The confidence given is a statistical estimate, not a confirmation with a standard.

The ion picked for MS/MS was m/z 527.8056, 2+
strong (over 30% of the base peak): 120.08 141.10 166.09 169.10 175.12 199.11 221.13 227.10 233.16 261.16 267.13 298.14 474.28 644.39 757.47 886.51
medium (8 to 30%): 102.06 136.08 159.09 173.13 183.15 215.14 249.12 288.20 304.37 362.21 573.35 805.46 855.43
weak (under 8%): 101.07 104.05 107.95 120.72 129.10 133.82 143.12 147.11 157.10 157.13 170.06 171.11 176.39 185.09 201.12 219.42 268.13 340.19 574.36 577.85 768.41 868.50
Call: APELAVWLR
Estimated probability: 99%
Mods: none
Calculated monoisotopic mass: 1053.5971 Da
Intensity explained: 58%
Cleavages seen: 7 of 8
Measured neutral mass: 1053.597 Da
Order not fixed by the main ion series: A1-P2
Peak annotations: 102.06 (imm(E)), 141.10 (a2), 143.12 (AV-CO internal), 159.09 (imm(W)), 169.10 (b2), 171.11 (AV internal), 175.12 (y1), 199.11 (PE-CO internal), 227.10 (PE internal), 288.20 (y2), 298.14 (b3), 340.19 (PEL internal), 474.28 (y3), 573.35 (y4), 644.39 (y5), 757.47 (y6), 868.50 (y7-H2O), 886.51 (y7)

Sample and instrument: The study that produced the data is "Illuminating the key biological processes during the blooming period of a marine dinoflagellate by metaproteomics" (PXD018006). This one is from Prorocentrum donghaiense. Sample details: material: cells (field phytoplankton); setting: coastal sea, dinoflagellate bloom area; extract: tryptic peptides, high-pH reversed-phase fraction. The proteins were cleaved with trypsin. Mass spectrometer: Q Exactive HF. Fragmentation method: HCD.